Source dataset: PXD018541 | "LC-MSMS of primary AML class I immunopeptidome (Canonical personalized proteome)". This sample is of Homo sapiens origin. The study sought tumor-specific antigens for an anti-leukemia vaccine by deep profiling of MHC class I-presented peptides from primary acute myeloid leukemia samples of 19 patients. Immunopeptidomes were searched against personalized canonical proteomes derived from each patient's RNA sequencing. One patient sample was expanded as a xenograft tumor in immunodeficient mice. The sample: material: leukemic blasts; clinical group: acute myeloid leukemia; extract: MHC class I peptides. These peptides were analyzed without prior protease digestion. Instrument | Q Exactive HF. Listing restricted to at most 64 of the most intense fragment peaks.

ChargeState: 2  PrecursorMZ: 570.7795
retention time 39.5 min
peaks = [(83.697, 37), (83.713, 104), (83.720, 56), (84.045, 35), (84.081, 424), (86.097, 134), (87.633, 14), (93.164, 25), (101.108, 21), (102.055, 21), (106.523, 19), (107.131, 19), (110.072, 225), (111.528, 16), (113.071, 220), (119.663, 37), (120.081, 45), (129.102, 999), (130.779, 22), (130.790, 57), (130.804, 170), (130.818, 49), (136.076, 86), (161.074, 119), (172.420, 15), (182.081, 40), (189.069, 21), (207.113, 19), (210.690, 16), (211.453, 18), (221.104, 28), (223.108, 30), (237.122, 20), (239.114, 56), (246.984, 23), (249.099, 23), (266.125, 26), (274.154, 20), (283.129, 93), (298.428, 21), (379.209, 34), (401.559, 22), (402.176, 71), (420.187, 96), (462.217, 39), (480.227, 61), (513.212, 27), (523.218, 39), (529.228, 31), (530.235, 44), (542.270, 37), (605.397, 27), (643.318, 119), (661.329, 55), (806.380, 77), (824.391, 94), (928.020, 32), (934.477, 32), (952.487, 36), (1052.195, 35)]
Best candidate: GMKYIQHTY
Confidence: 0.99
Mods: none
Chemical formula: C52H77N13O14S
Calculated mass: 1139.5434 Da
Backbone bonds with an ion: 7 of 8
Protein: Rho GDP-dissociation inhibitor 1 (ARHGDIA, P52565)
Residues: 125-133
Protein's organism: Homo sapiens
Residues the ladder does not order: I5-Q6
Peak labels:
84.081  K-NH3 immonium
110.072  H immonium
86.097  L/I immonium
643.318  y5-H2O
161.074  a2
420.187  y3
824.391  y6
283.129  y2
136.076  Y immonium
806.380  y6-H2O
402.176  y3-H2O
480.227  b4
661.329  y5
530.235  y4-H2O
182.081  y1
462.217  b4-H2O
542.270  y8^2
952.487  y7
84.045  Q-NH3 immonium
379.209  internal IQH
934.477  y7-H2O
101.108  K immonium
189.069  b2